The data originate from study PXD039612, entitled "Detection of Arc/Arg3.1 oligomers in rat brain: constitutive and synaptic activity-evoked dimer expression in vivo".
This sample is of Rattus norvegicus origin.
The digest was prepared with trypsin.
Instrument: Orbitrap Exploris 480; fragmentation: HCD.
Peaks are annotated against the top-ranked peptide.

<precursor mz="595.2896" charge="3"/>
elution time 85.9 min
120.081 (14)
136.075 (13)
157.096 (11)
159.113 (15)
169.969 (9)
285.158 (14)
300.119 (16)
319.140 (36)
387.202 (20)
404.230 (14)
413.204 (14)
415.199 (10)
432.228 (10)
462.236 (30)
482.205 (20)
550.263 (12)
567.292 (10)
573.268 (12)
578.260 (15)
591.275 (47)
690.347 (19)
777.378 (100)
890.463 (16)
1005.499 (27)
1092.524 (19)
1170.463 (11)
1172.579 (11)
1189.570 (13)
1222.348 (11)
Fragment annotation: {"777.378": "y6", "591.275": "y4", "319.140": "internal-NGF", "462.236": "y3", "1005.499": "y8", "482.205": "internal-NGFY", "1092.524": "y9", "690.347": "y5", "890.463": "y7", "300.119": "internal-PSD", "578.260": "b5-17", "120.081": "Imm-F", "413.204": "internal-PSDI", "404.230": "a4", "285.158": "b3", "1189.570": "y10", "136.075": "Imm-Y", "573.268": "y4-18", "415.199": "b4-17", "432.228": "b4"}
Interpretation: INGFYPSDISVEWEK
Match confidence: 0.99
PTMs: none
Residues whose order the peaks leave open: I1-G3, W13-K15